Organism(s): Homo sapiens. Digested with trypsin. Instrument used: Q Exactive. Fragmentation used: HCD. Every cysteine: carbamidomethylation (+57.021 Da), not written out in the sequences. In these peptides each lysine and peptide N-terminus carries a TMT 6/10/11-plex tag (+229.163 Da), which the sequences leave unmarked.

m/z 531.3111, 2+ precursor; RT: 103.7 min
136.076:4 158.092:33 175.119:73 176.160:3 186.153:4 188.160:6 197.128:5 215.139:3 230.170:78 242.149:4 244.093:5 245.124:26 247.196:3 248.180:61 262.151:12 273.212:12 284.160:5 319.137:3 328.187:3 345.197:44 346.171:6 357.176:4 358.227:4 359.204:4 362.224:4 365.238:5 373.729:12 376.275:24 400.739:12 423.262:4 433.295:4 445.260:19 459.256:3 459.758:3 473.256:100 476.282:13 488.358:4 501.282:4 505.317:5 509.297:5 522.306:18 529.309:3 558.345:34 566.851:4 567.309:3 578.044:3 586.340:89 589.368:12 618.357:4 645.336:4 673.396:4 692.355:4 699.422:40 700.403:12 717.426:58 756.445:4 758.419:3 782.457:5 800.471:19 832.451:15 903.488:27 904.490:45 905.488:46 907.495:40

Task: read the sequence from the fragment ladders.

Charge 2+ and m/z 531.3111 put the neutral mass of the precursor at 1060.608 Da.

The y ions, taken from the C-terminus, build up from water plus a proton (19.018):
y1 175.119: +156.101 = R
y2 262.151: +87.032 = S
y4 476.282: +214.131 = possibly L/I + T
y5 589.368: +113.086 = L/I
y6 717.426: +128.058 = Q
Delta (MH+ - last y): 344.19 = D with the terminal +229.16

b-ion ladder, read starting at the N-terminus, from a single proton (1.007):
b1 345.197: +344.190 = D with the terminal +229.16
b2 473.256: +128.059 = Q
b3 586.340: +113.084 = L/I
b4 699.422: +113.082 = L/I
b5 800.471: +101.049 = T
Delta mass, final b ion to full peptide (MH+ minus water): 243.13 = possibly R + S

The peptide assignment is DQILTSR, for which the calculated mass is 1060.608 Da. The mass differences alone cannot distinguish L from I.

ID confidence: firm
Peak identities:
175.119	y1
262.151	y2
476.282	y4
589.368	y5
717.426	y6
345.197	b1
473.256	b2
586.340	b3
699.422	b4
800.471	b5
158.092	y1-NH3
245.124	y2-NH3
346.171	y3-NH3
459.256	y4-NH3
700.403	y6-NH3
782.457	b5-H2O
445.260	a2
558.345	a3
522.306	prec-H2O^2+
197.128	int. LT-H2O
215.139	int. LT
242.149	int. QI
230.170	whole tag